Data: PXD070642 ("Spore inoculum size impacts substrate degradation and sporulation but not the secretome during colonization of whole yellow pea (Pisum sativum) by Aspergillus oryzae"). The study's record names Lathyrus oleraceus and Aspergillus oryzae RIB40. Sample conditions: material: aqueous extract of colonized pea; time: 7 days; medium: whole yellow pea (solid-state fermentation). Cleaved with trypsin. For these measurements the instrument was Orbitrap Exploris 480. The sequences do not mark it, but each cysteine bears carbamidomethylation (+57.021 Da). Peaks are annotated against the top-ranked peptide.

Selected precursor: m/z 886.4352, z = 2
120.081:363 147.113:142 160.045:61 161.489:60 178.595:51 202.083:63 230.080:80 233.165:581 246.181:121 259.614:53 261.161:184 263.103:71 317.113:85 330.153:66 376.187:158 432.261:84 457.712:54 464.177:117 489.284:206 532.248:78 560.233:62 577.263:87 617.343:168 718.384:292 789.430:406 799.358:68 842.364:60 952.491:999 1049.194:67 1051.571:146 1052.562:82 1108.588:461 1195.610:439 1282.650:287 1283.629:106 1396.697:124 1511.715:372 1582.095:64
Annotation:
y1 147.113
y2 246.181
y3 432.261
y4 489.284
y5 617.343
y6 718.384
y7 789.430
y8 952.491
y9 1051.571
y10 1108.588
y11 1195.610
y12 1282.650
y13 1396.697
y14 1511.715
b2 261.161
b3 376.187
b5 577.263
b5-17 560.233
a2 233.165
internal NS 202.083
internal DN 230.080
internal FD 263.103
internal DNS 317.113
internal FDNS 464.177
imm(F) 120.081
Rank 1: LFDNSSGVYATQGWVK, 99%
Mods: none; Backbone bonds with an ion: 14 of 15; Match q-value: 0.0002; Observed mass: 1770.856 Da; Order not shown by the fragments: L1-F2